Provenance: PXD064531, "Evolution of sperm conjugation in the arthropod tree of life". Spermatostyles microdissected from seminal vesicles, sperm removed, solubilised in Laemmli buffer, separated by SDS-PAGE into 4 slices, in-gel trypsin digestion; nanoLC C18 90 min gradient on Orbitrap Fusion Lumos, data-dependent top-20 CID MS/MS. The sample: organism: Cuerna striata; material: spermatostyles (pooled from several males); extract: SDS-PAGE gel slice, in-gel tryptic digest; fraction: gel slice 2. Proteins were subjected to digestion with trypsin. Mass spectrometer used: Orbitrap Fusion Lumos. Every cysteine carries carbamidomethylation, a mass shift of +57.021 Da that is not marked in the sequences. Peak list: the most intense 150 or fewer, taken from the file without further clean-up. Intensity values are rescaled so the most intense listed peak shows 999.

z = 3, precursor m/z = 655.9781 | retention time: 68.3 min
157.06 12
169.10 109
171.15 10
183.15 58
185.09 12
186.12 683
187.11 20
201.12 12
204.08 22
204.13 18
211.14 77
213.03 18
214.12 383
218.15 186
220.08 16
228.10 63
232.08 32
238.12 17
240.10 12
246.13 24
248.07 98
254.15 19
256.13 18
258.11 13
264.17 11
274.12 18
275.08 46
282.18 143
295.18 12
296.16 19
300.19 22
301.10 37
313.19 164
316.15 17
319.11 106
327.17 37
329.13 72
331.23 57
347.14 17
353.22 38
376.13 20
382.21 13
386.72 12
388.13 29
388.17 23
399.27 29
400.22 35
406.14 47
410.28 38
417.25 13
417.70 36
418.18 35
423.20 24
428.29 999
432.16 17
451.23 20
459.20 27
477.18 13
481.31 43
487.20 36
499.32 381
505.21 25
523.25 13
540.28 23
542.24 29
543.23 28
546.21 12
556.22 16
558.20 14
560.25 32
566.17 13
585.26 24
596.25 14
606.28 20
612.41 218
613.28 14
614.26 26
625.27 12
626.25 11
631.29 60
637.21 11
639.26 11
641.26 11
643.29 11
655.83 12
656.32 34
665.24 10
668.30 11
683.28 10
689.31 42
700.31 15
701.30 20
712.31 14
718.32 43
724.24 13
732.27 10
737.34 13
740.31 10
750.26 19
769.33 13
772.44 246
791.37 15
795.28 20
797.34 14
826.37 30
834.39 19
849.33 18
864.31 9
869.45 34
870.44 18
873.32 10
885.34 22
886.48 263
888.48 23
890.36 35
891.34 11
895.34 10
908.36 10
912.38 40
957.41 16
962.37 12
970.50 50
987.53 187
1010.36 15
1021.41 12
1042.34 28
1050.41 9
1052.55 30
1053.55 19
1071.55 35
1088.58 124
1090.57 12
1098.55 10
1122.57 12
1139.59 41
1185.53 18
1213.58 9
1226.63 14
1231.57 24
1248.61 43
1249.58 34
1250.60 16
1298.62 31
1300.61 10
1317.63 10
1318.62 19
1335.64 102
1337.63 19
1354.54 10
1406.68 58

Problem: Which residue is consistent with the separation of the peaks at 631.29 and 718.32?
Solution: The peaks are 87.03 apart, matching serine (S) with residue mass 87.03.

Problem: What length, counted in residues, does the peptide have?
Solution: The peptide is 18 residues long.

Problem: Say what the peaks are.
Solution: 428.29 [y4]; 186.12 [a2]; 214.12 [b2]; 499.32 [y5]; 886.48 [y8]; 772.44 [y7]; 612.41 [y6]; 987.53 [y9]; 218.15 [y2]; 313.19 [b3]; 282.18 [int LAP]; 1088.58 [y10]; 169.10 [int AP]; 319.11 [int SCA]; 1335.64 [y12]; 248.07 [int SC]; 211.14 [int PL]; 329.13 [int VSC-H2O]; 631.29 [b6]; 183.15 [int PL-CO]; 1406.68 [y13]; 331.23 [y3]; 970.50 [y9-NH3]; 406.14 [int SCAS]; 275.08 [int NC]; 718.32 [b7]; 1248.61 [y11]; 410.28 [y4-H2O]; 353.22 [int APLA]; 301.10 [int SCA-H2O]; 418.18 [int VSCA]; 1071.55 [y10-NH3]; 400.22 [b4]; 869.45 [y8-NH3]; 560.25 [b5]; 232.08 [int CA]; 542.24 [b5-H2O]; 543.23 [b5-NH3]; 459.20 [int NCLA]; 614.26 [b6-NH3]; 246.13 [int CL-CO]; 1231.57 [y11-NH3]; 388.17 [int NCL]; 204.08 [int CA-CO]; 187.11 [int VS]; 376.13 [int TNC]; 701.30 [b7-NH3]; 1318.62 [y12-NH3]; 296.16 [b3-NH3]; 274.12 [int CL]; 347.14 [int VSC]; 220.08 [int SC-CO]; 700.31 [b7-H2O]; 613.28 [b6-H2O]; 382.21 [b4-H2O]; 201.12 [y2-NH3]; 386.72 [y7^2]; 295.18 [b3-H2O]; 962.37 [b9-NH3]; 1317.63 [y12-H2O]

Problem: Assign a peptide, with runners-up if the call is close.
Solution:
* NVVSCASCTTNCLAPLAK (prob. 99%)

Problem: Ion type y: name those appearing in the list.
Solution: y2, y3, y4, y5, y6, y7, y8, y9, y10, y11, y12 and y13.

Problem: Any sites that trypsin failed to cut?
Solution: It has none.